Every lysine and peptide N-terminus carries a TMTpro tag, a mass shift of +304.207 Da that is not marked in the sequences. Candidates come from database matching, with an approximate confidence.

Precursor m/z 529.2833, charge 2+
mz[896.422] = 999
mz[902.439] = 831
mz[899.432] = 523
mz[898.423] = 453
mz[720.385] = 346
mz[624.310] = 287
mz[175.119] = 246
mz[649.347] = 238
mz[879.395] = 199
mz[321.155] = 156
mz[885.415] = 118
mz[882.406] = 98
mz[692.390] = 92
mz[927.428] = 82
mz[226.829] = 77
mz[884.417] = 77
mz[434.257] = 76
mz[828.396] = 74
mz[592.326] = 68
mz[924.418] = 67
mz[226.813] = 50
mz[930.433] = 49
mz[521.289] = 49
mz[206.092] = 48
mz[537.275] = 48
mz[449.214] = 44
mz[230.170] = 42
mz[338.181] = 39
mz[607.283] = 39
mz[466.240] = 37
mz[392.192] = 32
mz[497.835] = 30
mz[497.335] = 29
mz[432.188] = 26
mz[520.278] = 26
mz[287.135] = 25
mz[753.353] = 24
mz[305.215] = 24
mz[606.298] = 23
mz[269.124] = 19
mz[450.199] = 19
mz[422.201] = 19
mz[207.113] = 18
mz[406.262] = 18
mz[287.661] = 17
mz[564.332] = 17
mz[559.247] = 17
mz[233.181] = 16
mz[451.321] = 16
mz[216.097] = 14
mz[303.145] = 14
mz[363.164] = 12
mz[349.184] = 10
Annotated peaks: 175.12 = y1 +R | 338.18 = y2 +Y | 466.24 = y4 +GA | 537.28 = y5 +A | 624.31 = y6 +S | 434.26 = b1 +E | 521.29 = b2 +S | 592.33 = b3 +A | 649.35 = b4 +G | 720.39 = b5 +A | 321.16 = y2-17 | 392.19 = y3-17 | 449.21 = y4-17 | 606.30 = y6-18 | 607.28 = y6-17 | 406.26 = a1 | 564.33 = a3 | 692.39 = a5 | 520.28 = parent-18^2+ | 216.10 = internal-SAG | 287.14 = internal-SAGA | 363.16 = internal-AGAY | 305.22 = tag ion
Sequence: ESAGAYR - near certain
Chemical formula: C39[13C]7H73N11[15N]2O15
Calculated mass: 1056.5525 Da
Error: -0.4 ppm
Backbone bonds with an ion: 6 of 6
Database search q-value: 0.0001
Observed mass: 1056.552 Da

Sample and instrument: Digested with trypsin. Acquisition instrument: Orbitrap Fusion Lumos.